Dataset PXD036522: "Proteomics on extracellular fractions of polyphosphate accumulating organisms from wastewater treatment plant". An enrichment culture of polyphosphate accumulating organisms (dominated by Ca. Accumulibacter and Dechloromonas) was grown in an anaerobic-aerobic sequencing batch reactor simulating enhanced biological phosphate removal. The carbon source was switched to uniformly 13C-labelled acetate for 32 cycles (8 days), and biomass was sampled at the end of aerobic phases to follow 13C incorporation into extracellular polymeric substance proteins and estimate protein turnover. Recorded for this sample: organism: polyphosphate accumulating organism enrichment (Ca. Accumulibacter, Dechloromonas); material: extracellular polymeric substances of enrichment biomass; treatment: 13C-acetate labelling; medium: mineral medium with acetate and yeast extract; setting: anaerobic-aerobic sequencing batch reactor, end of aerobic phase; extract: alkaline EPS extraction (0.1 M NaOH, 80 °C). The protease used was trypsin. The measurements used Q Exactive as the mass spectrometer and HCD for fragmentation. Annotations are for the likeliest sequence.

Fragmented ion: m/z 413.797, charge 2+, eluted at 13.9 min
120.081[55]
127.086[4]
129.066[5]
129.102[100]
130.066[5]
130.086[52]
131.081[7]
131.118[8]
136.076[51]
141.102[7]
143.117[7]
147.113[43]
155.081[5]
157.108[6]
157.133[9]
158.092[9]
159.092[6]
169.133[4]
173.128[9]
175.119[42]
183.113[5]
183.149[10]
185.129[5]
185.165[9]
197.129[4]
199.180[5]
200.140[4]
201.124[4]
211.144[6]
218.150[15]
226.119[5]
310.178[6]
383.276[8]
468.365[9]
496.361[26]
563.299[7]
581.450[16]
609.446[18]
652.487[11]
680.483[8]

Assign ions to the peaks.
y1-H2O 129.102 | y1-NH3 130.086 | y1 147.113 | y2-H2O 200.140 | y2-NH3 201.124 | y2 218.150 | b3 383.276 | a4 468.365 | b4 496.361 | a5 581.450 | b5 609.446 | a6 652.487 | b6 680.483

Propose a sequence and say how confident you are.
1. RIILLAK: fairly high, 95%

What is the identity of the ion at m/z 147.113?
The ion y1 accounts for m/z 147.113: the last residue (K), charge 1+.

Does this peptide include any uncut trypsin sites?
The sequence shows 1: after R1.

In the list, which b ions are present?
b3, b4, b5 and b6.

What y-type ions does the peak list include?
y1 and y2.